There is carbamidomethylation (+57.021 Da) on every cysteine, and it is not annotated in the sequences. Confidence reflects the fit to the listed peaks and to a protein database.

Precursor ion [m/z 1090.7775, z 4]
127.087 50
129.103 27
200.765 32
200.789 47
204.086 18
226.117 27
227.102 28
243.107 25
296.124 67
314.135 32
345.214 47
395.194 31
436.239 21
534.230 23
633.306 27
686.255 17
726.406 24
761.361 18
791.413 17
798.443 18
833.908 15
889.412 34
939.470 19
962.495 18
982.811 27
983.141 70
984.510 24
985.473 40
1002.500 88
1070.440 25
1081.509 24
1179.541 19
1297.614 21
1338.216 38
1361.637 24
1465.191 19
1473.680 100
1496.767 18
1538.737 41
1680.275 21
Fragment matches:
y4	436.24
y7	791.41
y11	1179.54
y14	1538.74
y15^2	833.91
y26^2	1473.68
y26^3	982.81
b2	243.11
b4	534.23
b5	633.31
b6	761.36
b7	889.41
b8	1002.50
y1-H2O	129.10
y26-NH3^2	1465.19
b8-NH3	985.47
b11-H2O	1297.61
int PQ	226.12
int PE	227.10
int PES-H2O	296.12
int PES	314.14
int PQESED	686.26
y26^3 13C	983.14
Suggested sequence: NQYQVQQIPESVPQESEDQQQPIKPVYGTDDQQVSTTK
Confidence: 90%
Modified residues: none; Chemical formula: C186H291N51O70; Calculated mass: 4359.0779 Da; Precursor mass error: +0.7 ppm; Cleavages seen: 12 of 37; From protein: F-box domain-containing protein (GEV33_008839, A0A8J6HHY2); Location: 828-865; Stretches of unproven order: N1-Q2, Y3-Q4, P9-V12, P13-I23, P25-Y27, G28-D31, Q32-V34, S35-K38

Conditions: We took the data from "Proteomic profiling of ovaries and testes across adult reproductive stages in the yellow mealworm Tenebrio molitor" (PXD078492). Sample: Tenebrio molitor. Experimental condition: material: ovary; time: 1 days post-eclosion. Proteolysis: trypsin. Instrument: Q Exactive HF; fragmentation: HCD.